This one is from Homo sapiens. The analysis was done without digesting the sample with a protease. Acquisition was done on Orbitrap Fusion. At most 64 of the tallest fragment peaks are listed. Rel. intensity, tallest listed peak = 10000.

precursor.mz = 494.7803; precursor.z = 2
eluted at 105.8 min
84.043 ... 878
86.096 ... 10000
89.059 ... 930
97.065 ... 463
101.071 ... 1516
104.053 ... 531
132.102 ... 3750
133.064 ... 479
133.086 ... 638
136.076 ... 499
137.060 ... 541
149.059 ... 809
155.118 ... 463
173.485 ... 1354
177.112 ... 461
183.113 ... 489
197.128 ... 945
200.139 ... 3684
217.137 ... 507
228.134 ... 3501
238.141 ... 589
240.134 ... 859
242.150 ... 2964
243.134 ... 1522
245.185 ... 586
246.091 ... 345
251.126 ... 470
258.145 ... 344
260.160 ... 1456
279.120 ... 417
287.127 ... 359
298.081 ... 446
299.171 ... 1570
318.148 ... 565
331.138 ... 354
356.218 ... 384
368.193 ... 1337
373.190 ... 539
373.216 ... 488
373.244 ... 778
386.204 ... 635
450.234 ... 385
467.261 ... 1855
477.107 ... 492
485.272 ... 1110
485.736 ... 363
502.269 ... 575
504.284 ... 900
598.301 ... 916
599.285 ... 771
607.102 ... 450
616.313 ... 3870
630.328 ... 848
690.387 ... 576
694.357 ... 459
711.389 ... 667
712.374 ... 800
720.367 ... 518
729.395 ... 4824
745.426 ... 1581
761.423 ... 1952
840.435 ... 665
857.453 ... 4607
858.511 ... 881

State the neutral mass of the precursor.
987.546 Da, which is the difference m/z − 1.00728 multiplied by 2.

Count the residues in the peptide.
9 residues long.

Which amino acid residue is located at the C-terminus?
L/I (leucine or isoleucine).

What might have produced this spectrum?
{"NLASVMLQL": "99%"}

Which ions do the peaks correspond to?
{"y1": 132.102, "y2": 260.160, "y3": 373.244, "y4": 504.284, "y6": 690.387, "y7": 761.423, "b2": 228.134, "b3": 299.171, "b4": 386.204, "b5": 485.272, "b6": 616.313, "b7": 729.395, "b8": 857.453, "y2-H2O": 242.150, "y2-NH3": 243.134, "y3-NH3": 356.218, "b4-H2O": 368.193, "b5-H2O": 467.261, "b6-H2O": 598.301, "b6-NH3": 599.285, "b7-H2O": 711.389, "b7-NH3": 712.374, "b8-NH3": 840.435, "a2": 200.139, "int. ASV-H2O": 240.134, "int. ASV": 258.145, "int. SVM": 318.148, "int. MLQ": 373.190, "Imm-Q-NH3": 84.043, "Imm-L/I": 86.096, "Imm-Q": 101.071, "Imm-M": 104.053}

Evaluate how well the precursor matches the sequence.
The m/z should be 494.7784 in theory, so the error is +3.8 ppm.